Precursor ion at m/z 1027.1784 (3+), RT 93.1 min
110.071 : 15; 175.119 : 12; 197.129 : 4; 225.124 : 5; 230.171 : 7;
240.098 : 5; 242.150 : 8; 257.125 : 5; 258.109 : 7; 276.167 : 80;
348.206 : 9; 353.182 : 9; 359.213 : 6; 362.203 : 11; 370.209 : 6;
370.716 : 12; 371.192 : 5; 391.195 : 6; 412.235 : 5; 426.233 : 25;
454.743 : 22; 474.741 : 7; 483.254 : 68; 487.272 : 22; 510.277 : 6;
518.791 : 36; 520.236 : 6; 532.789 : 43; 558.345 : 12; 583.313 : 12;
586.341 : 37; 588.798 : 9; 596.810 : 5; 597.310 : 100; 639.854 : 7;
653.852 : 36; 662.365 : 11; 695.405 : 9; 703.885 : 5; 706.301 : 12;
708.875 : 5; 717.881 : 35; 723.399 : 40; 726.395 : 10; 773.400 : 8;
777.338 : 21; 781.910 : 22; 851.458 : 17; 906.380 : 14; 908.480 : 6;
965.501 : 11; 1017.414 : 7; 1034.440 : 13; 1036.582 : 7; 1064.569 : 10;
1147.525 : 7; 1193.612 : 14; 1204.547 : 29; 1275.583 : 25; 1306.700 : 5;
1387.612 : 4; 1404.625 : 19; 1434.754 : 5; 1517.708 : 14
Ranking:
1. (tmt)-EQVHQGGVELQQLEAGLQEAGEEDTR (99%)
Mods: a TMT 6/10/11-plex tag on the N-terminus
Calculated mass: 3078.5057 Da
Intensity explained: 87%
Bond coverage: 24 of 25
Species: Homo sapiens
Measured neutral mass: 3078.513 Da
Annotated peaks: 110.071: imm(H), 175.119: y1, 230.171: intact tag, 240.098: internal QE-H2O, 242.150: internal LQ, 257.125: internal QQ, 258.109: internal QE, 276.167: y2, 353.182: internal ELQ-H2O, 359.213: b1, 362.203: b4 2+, 370.209: internal LQQ, 371.192: internal ELQ, 391.195: y3, 426.233: b5 2+, 454.743: b6 2+, 474.741: b7-NH3 2+, 483.254: b7 2+, 487.272: b2, 520.236: y4, 532.789: b8 2+, 558.345: a3, 586.341: b3, 588.798: b9-NH3 2+, 597.310: b9 2+, 653.852: b10 2+, 695.405: a4, 706.301: y6, 708.875: b11-H2O 2+, 717.881: b11 2+, 723.399: b4, 773.400: b12-NH3 2+, 777.338: y7, 781.910: b12 2+, 851.458: b5, 906.380: y8, 908.480: b6, 965.501: b7, 1017.414: y9-NH3, 1034.440: y9, 1064.569: b8, 1147.525: y10, 1193.612: b9, 1204.547: y11, 1275.583: y12, 1306.700: b10, 1404.625: y13, 1434.754: b11, 1517.708: y14

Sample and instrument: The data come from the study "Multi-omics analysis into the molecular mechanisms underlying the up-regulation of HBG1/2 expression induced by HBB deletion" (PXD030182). Species of origin: Homo sapiens. Recorded for this sample: strain: HUDEP2; material: cells; mixed conditions: wild type and HBB knockout. Proteolytic enzyme: trypsin. Acquisition: HCD on LTQ Orbitrap.